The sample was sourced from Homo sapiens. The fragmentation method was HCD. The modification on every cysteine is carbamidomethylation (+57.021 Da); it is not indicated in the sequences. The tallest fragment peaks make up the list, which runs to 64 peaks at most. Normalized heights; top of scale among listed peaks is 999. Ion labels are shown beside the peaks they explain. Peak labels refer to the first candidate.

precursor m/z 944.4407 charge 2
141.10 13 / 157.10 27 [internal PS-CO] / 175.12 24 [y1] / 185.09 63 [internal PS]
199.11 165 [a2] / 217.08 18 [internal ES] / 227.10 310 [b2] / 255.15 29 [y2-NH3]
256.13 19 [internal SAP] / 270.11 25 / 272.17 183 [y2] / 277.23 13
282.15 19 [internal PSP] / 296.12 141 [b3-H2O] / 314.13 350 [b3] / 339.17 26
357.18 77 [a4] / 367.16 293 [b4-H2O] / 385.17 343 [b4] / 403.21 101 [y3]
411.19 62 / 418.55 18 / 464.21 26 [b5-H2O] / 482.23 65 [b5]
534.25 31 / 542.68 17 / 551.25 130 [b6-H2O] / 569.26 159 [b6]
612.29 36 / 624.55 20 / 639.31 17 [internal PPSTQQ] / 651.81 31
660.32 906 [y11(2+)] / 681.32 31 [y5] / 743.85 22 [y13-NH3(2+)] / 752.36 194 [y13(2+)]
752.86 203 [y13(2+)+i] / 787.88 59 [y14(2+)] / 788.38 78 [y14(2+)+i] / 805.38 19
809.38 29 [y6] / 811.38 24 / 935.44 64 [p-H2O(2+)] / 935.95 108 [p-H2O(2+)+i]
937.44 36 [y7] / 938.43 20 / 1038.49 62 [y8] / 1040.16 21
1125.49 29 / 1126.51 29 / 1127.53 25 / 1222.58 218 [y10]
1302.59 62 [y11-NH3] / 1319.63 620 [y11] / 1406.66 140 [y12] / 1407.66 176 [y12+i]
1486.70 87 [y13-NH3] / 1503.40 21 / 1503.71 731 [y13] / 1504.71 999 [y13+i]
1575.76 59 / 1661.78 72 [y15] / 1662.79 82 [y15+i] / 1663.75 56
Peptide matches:
1. PESAPSPPSTQQFMMPR [very high]
Calculated mass: 1886.8655 Da
Precursor mass error: +0.7 ppm
Source protein: Protein FAM13C (FAM13C, Q8NE31)
Protein's organism: Homo sapiens